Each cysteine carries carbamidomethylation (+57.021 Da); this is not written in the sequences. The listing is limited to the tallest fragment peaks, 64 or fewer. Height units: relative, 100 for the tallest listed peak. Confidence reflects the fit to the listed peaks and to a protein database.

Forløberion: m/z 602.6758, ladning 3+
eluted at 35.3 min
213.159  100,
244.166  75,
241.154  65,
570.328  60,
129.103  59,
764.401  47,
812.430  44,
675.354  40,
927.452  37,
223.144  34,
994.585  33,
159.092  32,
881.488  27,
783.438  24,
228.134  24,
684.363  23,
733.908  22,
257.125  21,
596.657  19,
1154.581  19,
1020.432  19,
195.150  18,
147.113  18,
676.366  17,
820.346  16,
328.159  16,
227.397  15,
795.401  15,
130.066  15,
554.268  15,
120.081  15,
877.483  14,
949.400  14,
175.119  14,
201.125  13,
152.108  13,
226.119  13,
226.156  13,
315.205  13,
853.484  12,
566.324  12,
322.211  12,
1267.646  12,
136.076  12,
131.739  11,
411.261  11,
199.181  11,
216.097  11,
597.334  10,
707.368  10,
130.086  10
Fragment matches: y1 at 147.113; y2 at 244.166; y3 at 315.205; y6 at 570.328; y7 at 684.363; y8 at 812.430; y9 at 927.452; y11 at 1154.581; y12 at 1267.646; y14++ at 733.908; y15++ at 783.438; b2 at 241.154; b4 at 411.261; b9 at 994.585; y1-H2O at 129.103; y1-NH3 at 130.086; y2-H2O at 226.156; y5-H2O++ at 228.134; y8-NH3 at 795.401; b2-H2O at 223.144; b3-H2O at 322.211; a2 at 213.159; internal TV at 201.125
Peptide call: [Delta:H(2)C(2)]-LTVAKLNIDQNPGTAPK, 85%
Mass error: +0.5 ppm | Explained intensity: 60% | Bond coverage: 12 of 16 | Protein: Thioredoxin 1 (trxA, P0AA27) | Taxon: Escherichia coli | Neutral mass: 1805.006 Da | Order taken from the database: L1-T2, N7-I8, P12-T14

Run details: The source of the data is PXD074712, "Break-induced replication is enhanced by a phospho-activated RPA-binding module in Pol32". The study covers Escherichia coli and Saccharomyces cerevisiae. Recorded for this sample: material: recombinant Trx-Pol32 RBM (aa 248-264) fusion protein expressed in E. coli; treatment: in vitro kinase reaction with TAP-tagged Cka2. The protease used was trypsin. Note that the data were acquired on Orbitrap Exploris 480 with HCD fragmentation.